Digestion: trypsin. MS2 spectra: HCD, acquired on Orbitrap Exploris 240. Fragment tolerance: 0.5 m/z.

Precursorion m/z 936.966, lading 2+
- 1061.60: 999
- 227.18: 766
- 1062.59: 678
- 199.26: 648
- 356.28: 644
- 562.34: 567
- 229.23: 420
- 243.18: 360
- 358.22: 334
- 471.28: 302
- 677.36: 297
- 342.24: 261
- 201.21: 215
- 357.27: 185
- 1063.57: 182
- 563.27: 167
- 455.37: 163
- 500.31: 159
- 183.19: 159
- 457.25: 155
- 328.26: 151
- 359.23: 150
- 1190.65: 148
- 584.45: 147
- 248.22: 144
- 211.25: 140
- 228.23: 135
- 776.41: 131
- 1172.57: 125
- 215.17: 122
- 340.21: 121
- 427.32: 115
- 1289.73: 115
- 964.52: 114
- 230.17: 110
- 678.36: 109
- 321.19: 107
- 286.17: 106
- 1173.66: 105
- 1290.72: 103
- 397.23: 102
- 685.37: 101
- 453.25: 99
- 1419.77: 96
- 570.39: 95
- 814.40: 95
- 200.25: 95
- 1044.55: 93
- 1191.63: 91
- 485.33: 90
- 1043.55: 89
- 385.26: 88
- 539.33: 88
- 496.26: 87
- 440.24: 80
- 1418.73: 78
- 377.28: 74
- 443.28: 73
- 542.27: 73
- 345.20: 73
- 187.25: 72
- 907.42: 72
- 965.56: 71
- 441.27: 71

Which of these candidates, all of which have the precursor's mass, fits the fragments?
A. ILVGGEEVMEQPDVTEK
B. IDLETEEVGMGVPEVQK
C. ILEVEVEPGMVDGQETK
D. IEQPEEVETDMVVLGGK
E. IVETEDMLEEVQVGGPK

Candidate C, ILEVEVEPGMVDGQETK.

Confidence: confident, 99%
Labelled peaks: 1061.60 = y10; 227.18 = b2; 1062.59 = y10 isotope; 199.26 = a2; 356.28 = b3; 562.34 = y5; 677.36 = y6; 357.27 = b3 isotope; 563.27 = y5 isotope; 455.37 = b4; 328.26 = a3; 1190.65 = y11; 584.45 = b5; 248.22 = y2; 776.41 = y7; 1172.57 = y11-H2O; 427.32 = a4; 1289.73 = y12; 964.52 = y9; 678.36 = y6 isotope; 1173.66 = y11-H2O isotope; 1290.72 = y12 isotope; 1044.55 = y10-NH3; 1191.63 = y11 isotope; 1043.55 = y10-H2O; 1418.73 = y13; 377.28 = y3; 907.42 = y8; 965.56 = y9 isotope